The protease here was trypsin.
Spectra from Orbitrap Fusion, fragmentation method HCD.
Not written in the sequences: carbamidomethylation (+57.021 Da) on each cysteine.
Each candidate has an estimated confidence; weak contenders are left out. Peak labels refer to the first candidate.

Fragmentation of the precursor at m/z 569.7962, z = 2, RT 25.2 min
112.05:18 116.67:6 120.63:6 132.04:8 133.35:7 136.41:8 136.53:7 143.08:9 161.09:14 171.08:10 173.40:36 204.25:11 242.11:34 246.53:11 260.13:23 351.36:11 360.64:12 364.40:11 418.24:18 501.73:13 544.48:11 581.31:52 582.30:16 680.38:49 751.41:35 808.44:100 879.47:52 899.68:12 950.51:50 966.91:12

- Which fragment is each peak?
  418.24 → y(4)
581.31 → y(5)
680.38 → y(6)
751.41 → y(7)
808.44 → y(8)
879.47 → y(9)
950.51 → y(10)
260.13 → b(3)
171.08 → b(2)-H2O
242.11 → b(3)-H2O
161.09 → a(2)
143.08 → AA internal

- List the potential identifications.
  STAAGAVYGVSR, 0.99

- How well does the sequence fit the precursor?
  The error is 0.0 ppm, given a calculated m/z of 569.7962.

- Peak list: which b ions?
  b3.